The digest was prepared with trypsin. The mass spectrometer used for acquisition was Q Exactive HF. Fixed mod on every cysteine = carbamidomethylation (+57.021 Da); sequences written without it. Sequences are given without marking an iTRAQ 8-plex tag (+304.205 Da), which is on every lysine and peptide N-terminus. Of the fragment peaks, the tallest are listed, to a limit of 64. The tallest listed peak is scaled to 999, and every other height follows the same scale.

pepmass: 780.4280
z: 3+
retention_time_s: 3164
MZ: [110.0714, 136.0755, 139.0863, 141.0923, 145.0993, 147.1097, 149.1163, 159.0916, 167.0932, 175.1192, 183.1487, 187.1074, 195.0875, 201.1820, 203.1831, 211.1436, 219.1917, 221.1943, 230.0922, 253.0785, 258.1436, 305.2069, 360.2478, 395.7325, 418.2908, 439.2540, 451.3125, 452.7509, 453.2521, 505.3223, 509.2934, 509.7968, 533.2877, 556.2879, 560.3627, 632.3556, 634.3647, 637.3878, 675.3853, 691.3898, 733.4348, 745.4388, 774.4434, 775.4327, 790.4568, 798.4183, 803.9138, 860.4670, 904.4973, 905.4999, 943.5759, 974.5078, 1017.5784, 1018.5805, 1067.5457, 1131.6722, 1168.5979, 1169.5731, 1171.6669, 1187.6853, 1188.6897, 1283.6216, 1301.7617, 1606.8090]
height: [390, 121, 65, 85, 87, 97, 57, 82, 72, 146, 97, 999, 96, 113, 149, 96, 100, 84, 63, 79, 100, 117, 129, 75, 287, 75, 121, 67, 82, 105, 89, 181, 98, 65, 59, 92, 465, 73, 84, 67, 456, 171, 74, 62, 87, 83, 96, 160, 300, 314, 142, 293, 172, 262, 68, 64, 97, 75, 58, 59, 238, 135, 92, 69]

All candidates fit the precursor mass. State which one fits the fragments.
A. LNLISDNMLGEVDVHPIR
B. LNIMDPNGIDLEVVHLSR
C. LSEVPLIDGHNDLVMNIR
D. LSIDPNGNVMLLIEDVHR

Option C. Totals of matched b and y ions: 2 for A, 2 for B, 17 for C and 6 for D.

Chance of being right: 0.99
Fragment matches:
175.1192  y1
533.2877  y4
632.3556  y5
745.4388  y6
860.4670  y7
974.5078  y8
556.2879  y9++
1168.5979  y10
1283.6216  y11
1606.8090  y14
803.9138  y14++
418.2908  b1
505.3223  b2
634.3647  b3
733.4348  b4
943.5759  b6
1171.6669  b8
439.2540  EVPL internal
110.0714  imm H